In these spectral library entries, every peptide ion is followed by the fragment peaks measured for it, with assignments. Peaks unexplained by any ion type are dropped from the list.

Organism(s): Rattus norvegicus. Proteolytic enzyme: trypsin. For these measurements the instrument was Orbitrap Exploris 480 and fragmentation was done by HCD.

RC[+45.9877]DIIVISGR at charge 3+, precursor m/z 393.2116
746.368,19% [b6+]; 718.374,9% [a6+]; 647.299,66% [b5+]; 644.408,4% [y6+]; 619.305,15% [a5+]
534.216,100% [b4+]; 531.324,86% [y5+]; 513.312,2% [y5-H2O+]; 506.225,5% [a4+]; 432.256,87% [y4+]
430.229,3% [b7++]; 421.132,80% [b3+]; 415.232,4% [y4-NH3+]; 414.248,4% [y4-H2O+]; 404.106,3% [b3-NH3+]
319.172,69% [y3+]; 302.145,13% [y3-NH3+]; 232.140,10% [y2+]; 216.632,3% [y4++]; 215.114,6% [y2-NH3+]
213.159,9% [int(IV)]; 201.124,4% [int(IS)]; 185.164,26% [int(IV-CO)]; 183.113,5% [int(IS-H2O)]; 175.119,21% [y1+]
158.093,11% [y1-NH3+]; 157.109,2% [y1-H2O+]; 112.087,3% [imm. R-NH3]
Chance of being right: 0.99

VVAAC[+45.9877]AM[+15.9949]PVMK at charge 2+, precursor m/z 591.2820
983.417,53% [y9+]; 919.421,42% [y9-CH4SO+]; 912.384,21% [y8+]; 848.383,15% [y8-CH4SO+]; 841.338,26% [y7+]
777.348,15% [y7-CH4SO+]; 692.347,13% [y6+]; 474.277,37% [y4+]; 278.153,14% [y2+]; 270.182,19% [b3+]
242.150,11% [int(VAA)]; 199.144,55% [b2+]; 171.149,100% [a2+]; 147.113,37% [y1+]; 130.086,18% [y1-NH3+]
129.102,42% [y1-H2O+]
Chance of being right: 0.99

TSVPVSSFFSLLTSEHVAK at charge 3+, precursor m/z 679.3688
1552.803,32% [y14+]; 1465.774,15% [y13+]; 1378.737,17% [y12+]; 1231.671,51% [y11+]; 1084.600,56% [y10+]
997.569,23% [y9+]; 924.507,10% [y17++]; 884.484,67% [y8+]; 874.966,100% [y16++]; 826.446,11% [y15++]
776.906,33% [y14++]; 771.400,90% [y7+]; 767.897,7% [y14-H2O++]; 670.353,39% [y6+]; 665.329,16% [int(PVSSFF)]
583.645,23% [y16+++]; 583.321,10% [y5+]; 518.261,17% [int(PVSSF)]; 454.277,18% [y4+]; 442.746,6% [y8++]
386.206,8% [y7++]; 371.192,13% [int(PVSS)]; 322.141,6% [int(SSF)]; 317.217,9% [y3+]; 304.130,6% [int(SSF-H2O)]
284.161,27% [int(SVP)]; 270.145,93% [b3-H2O+]; 266.151,6% [int(SVP-H2O)]; 218.150,19% [y2+]; 215.139,11% [int(LT)]
201.123,11% [y2-NH3+]; 197.128,51% [int(VP)]; 189.087,75% [b2+]; 187.144,7% [int(LT-CO)]; 187.108,6% [int(SV)]
171.076,43% [b2-H2O+]; 169.134,77% [int(VP-CO)]; 161.092,28% [a2+]; 147.113,21% [y1+]; 130.086,8% [y1-NH3+]
129.103,12% [y1-H2O+]; 120.081,41% [imm. F]; 110.071,18% [imm. H]
Chance of being right: 0.90

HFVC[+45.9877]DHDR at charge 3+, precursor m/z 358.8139
790.303,3% [y6+]; 691.228,17% [y5+]; 673.219,2% [y5-H2O+]; 648.229,4% [b5+]; 542.235,5% [y4+]
469.185,2% [y7++]; 427.205,12% [y3+]; 395.651,4% [y6++]; 384.202,6% [b3+]; 366.192,4% [b3-H2O+]
352.809,2% [precursor-H2O+++]; 346.118,2% [y5++]; 290.146,14% [y2+]; 285.134,13% [b2+]; 271.619,2% [y4++]
257.139,9% [a2+]; 214.106,11% [y3++]; 175.119,27% [y1+]; 158.093,2% [y1-NH3+]; 120.081,24% [imm. F]
112.087,3% [imm. R-NH3]; 110.071,100% [imm. H]
Chance of being right: 0.99